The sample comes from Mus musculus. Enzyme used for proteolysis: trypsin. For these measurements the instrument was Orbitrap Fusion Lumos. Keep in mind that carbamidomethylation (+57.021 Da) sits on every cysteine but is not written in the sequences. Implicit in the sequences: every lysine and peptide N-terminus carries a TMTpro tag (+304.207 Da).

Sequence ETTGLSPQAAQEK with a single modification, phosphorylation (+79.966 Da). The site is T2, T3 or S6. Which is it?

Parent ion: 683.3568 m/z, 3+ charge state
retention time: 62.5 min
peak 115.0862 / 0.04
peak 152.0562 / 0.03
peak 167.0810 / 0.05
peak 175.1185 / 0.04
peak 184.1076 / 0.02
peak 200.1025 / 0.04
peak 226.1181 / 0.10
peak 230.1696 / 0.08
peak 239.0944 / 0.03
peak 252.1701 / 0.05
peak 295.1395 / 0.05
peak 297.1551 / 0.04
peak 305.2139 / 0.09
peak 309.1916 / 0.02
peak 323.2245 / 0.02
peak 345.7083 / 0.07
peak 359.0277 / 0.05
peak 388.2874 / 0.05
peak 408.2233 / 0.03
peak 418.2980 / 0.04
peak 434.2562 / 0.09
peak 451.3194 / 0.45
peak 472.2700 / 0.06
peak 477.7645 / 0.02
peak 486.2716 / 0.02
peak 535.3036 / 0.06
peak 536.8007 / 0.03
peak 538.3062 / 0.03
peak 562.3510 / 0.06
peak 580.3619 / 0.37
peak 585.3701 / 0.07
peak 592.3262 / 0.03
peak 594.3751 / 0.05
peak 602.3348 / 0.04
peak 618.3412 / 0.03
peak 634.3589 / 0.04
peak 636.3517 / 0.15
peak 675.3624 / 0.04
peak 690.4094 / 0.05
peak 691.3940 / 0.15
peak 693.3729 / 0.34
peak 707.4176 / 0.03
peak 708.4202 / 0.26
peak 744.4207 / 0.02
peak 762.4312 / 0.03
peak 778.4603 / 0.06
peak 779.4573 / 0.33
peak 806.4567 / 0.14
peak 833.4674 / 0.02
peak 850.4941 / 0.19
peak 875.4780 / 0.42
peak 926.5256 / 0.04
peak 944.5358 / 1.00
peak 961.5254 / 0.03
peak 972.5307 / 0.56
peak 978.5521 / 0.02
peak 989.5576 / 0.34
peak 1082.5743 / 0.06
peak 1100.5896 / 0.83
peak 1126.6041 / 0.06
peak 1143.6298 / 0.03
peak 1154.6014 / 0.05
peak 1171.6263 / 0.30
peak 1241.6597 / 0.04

Placement on S6 fits b3 at 636.3517, b4 at 693.3729 and b5 at 806.4567; placement on T3 does not. ion(s): b3 at 636.3517, b4 at 693.3729 and b5 at 806.4567 | fits: S6 | does not fit: T2. The site turns out to be S6: ETTGLS(+79.97)PQAAQEK.

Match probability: 99%
Matched peaks:
200.10	internal QA
226.12	internal PQ
297.16	internal PQA
305.21	whole tag
345.71	y3-18^2+
434.26	b1
451.32	y1
535.30	b2
538.31	y7^2+
562.35	y2-18
580.36	y2
618.34	b3-18
636.35	b3
675.36	b4-18
690.41	y3-18
691.39	y3-17
693.37	b4
708.42	y3
762.43	y4-17
778.46	a5
779.46	y4
806.46	b5
833.47	y5-17
850.49	y5
875.48	b6-98
961.53	y6-17
972.53	b7-98
978.55	y6
1100.59	b8-98
1171.63	b9-98